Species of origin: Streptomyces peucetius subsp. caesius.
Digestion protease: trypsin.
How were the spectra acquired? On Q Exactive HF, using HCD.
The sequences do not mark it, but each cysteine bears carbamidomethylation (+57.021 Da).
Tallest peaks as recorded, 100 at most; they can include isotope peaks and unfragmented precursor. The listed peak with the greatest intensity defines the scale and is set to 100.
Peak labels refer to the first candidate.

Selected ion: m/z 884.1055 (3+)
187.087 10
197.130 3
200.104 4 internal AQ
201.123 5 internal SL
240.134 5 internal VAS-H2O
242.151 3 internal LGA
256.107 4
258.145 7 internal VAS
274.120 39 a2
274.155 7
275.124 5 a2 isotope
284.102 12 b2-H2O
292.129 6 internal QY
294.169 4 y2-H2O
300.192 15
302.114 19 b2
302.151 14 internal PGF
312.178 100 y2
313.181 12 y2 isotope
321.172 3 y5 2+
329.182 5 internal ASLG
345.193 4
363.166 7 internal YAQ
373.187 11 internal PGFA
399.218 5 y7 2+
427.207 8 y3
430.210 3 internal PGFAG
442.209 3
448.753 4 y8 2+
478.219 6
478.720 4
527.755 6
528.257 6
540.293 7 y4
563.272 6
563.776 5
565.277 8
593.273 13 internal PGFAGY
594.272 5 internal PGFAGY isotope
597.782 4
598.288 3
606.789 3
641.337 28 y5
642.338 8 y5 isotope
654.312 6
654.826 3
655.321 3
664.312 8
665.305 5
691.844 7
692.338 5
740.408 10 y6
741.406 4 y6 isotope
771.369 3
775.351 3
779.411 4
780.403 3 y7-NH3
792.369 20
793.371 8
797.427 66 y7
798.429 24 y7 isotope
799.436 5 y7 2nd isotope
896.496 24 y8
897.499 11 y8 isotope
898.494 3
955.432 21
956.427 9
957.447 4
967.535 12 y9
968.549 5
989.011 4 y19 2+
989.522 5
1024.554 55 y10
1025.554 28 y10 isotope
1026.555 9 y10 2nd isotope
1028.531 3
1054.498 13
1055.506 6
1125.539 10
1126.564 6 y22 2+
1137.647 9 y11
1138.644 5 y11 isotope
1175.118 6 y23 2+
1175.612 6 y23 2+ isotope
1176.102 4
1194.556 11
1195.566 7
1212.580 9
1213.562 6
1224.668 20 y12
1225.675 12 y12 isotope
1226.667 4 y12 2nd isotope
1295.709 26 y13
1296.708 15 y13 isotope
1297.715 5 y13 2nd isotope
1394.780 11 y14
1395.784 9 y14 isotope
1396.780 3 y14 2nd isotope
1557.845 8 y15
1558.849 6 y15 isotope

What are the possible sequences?
DWPGFAGYAQYVASLGAVGVTLDHR [confident, 99%]

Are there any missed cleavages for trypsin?
No missed sites.

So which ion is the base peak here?
The peak at m/z 312.178 is assigned to y2, which represents the last 2 residues (HR), charge 1+.

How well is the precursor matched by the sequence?
Against the calculated m/z of 884.1065, the error is -1.1 ppm.

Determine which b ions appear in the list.
b2.